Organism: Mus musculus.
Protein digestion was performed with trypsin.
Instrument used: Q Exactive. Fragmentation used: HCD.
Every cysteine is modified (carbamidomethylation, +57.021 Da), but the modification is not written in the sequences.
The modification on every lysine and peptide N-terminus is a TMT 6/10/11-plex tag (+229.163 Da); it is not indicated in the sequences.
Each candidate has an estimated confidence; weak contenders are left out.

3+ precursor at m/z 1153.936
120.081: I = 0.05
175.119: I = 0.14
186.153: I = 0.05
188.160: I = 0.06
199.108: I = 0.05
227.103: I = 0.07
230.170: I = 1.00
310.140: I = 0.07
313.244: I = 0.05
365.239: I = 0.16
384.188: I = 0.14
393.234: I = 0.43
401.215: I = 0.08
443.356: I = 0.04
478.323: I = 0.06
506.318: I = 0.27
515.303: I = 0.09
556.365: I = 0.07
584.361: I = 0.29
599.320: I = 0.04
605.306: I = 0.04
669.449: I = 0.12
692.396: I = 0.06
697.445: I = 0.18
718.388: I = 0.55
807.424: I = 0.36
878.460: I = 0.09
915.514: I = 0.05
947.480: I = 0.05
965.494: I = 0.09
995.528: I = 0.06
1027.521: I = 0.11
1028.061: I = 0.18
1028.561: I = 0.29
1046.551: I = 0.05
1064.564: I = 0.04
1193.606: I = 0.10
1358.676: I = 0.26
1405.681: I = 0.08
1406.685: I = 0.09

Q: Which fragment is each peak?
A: 175.12 y1 +R | 401.22 y3 +PE | 605.31 y5 +GF | 718.39 y6 +L | 1027.52 y9 +PPD | 1358.68 y12 +PSF | 1028.06 y16++ | 393.23 b1 +Y | 506.32 b2 +L | 692.40 b3 +W | 807.42 b4 +D | 878.46 b5 +A | 965.49 b6 +S | 1064.56 b7 +V | 1193.61 b8 +E | 1405.68 b10 +PD | 384.19 y3-NH3 | 947.48 b6-H2O | 1046.55 b7-H2O | 365.24 a1 | 478.32 a2 | 199.11 int. EP-CO | 227.10 int. EP | 310.14 int. PDP | 584.36 int. PEK | 697.45 int. PEKI | 120.08 imm(F) | 230.17 tag ion | 1028.56 y16++ isotope | 1406.69 b10 isotope

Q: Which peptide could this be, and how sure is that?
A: YLWDASVEPDPEKIPSFPPDLGFPER, 0.99

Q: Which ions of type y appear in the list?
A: y1, y3, y5, y6, y9, y12 and y16.

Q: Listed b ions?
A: b1, b2, b3, b4, b5, b6, b7, b8 and b10.

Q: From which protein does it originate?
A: NADH dehydrogenase [ubiquinone] 1 beta subcomplex subunit 7 (Ndufb7, Q9CR61), residues 9 to 34.